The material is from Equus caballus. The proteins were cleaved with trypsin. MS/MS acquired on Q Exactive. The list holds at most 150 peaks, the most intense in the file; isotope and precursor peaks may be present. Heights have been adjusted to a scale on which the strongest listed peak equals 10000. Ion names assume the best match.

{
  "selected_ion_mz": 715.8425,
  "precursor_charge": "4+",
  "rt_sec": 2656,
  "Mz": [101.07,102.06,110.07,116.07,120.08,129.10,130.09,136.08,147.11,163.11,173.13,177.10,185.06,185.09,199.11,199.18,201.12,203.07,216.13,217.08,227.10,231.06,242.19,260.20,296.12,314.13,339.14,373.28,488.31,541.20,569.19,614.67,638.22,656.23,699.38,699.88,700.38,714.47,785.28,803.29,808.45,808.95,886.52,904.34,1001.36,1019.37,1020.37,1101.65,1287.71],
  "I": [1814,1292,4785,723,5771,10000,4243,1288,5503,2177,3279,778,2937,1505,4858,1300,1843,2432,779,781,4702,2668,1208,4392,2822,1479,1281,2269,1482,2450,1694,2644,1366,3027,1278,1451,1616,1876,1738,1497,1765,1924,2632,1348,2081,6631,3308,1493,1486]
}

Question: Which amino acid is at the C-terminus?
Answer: K, lysine.

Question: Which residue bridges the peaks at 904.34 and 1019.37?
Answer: Difference 115.03, in line with aspartate (D) (residue mass 115.03).

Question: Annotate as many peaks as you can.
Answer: 147.11 y1, 260.20 y2, 373.28 y3, 488.31 y4, 886.52 y8, 1101.65 y10, 1287.71 y12, 808.45 y15 2+, 614.67 y17 3+, 231.06 b2, 569.19 b5, 656.23 b6, 803.29 b7, 904.34 b8, 1019.37 b9, 129.10 y1-H2O, 130.09 y1-NH3, 242.19 y2-H2O, 699.38 y13-H2O 2+, 699.88 y13-NH3 2+, 638.22 b6-H2O, 785.28 b7-H2O, 1001.36 b9-H2O, 203.07 a2, 541.20 a5, 173.13 internal SL-CO, 199.11 internal PE-CO, 201.12 internal SL, 216.13 internal SK, 217.08 internal TD, 227.10 internal PE, 296.12 internal TDP-H2O, 314.13 internal TDP, 339.14 internal SNH, 101.07 Q immonium, 102.06 E immonium, 110.07 H immonium, 120.08 F immonium, 700.38 y13-NH3 2+ M+1, 808.95 y15 2+ M+1, 1020.37 b9 M+1

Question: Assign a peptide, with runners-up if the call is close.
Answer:
  DDSNHSFTDPESLQGESKGDILDILK | very high